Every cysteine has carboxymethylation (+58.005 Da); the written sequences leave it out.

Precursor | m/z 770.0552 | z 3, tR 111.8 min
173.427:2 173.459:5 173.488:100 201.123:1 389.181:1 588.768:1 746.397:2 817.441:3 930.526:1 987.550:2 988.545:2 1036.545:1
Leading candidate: TTPYQIACGISQGLADNTVVAK (low, 60%); or another sequence or form (low, 40%)
Fragment annotation: 746.397 -> y7+, 817.441 -> y8+, 930.526 -> y9+, 987.550 -> y10+, 201.123 -> y2-NH3+, 988.545 -> y10+ isotope

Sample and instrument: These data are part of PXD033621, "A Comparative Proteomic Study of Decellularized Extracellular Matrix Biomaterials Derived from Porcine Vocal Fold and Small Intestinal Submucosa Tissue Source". This sample is of Sus scrofa origin. Experimental condition: material: vocal fold; treatment: native (not decellularized). Enzymatic digestion was performed using trypsin. MS instrument: Orbitrap Fusion.